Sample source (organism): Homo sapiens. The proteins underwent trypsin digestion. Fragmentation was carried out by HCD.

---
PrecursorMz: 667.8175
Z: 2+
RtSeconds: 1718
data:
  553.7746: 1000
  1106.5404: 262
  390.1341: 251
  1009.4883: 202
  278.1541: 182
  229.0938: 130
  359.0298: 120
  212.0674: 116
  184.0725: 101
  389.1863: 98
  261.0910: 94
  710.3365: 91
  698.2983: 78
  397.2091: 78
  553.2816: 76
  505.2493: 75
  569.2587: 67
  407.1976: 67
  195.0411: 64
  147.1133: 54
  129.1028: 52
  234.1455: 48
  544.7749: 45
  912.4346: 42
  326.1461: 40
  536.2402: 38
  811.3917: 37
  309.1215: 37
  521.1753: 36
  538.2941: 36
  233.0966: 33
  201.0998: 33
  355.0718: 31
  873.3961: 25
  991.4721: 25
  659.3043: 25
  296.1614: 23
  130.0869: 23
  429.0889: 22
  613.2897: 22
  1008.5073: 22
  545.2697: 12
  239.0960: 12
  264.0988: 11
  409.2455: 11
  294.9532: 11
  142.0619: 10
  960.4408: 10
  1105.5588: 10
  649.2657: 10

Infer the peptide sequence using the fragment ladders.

The neutral mass calculated from the precursor m/z 667.8175 and charge 2+ is 1333.620 Da.

y series, reading in from the C-terminus, initial value water plus a proton (19.018):
y1 147.1133: +128.0955 = K
y2 234.1455: +87.0322 = S
y3 397.2091: +163.0636 = Y
y5 569.2587: +172.0496 = possibly D + G (order not shown)
y6 698.2983: +129.0396 = E
y7 811.3917: +113.0934 = L/I
y8 912.4346: +101.0429 = T
y9 1009.4883: +97.0537 = P
y10 1106.5404: +97.0521 = P
The whole peptide (MH+) lies 228.09 above the last y ion, matching possibly M + P, or N + N (order not shown)

b ions read from the N-terminal end; the starting point is a proton (1.007):
b2 229.0938: +228.0865 = possibly M + P, or N + N (order not shown)
b3 326.1461: +97.0523 = P

What the steps support is <228.0865>PPTLE<172.0496>YSK; they leave the rest open. I and L are not distinguished.

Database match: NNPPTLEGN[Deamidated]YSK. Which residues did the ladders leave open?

Gap 228.0865 -> NN (228.086)
Gap 172.0496 -> GN[Deamidated] (172.048)
Total: 1333.615 Da calculated, 1333.620 Da from the precursor.

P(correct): 99%
Ions assigned: y1 147.11; y2 234.15; y3 397.21; y5 569.26; y6 698.30; y7 811.39; y8 912.43; y9 1009.49; y9++ 505.25; y10 1106.54; y10++ 553.77; b2 229.09; b3 326.15; y1-H2O 129.10; y1-NH3 130.09; y9-H2O 991.47; b2-NH3 212.07; b3-NH3 309.12; a2 201.10; p-NH3++ 659.30; int PPT 296.16; int PPTL 409.25; int PTLEGN[Deamidated] 613.29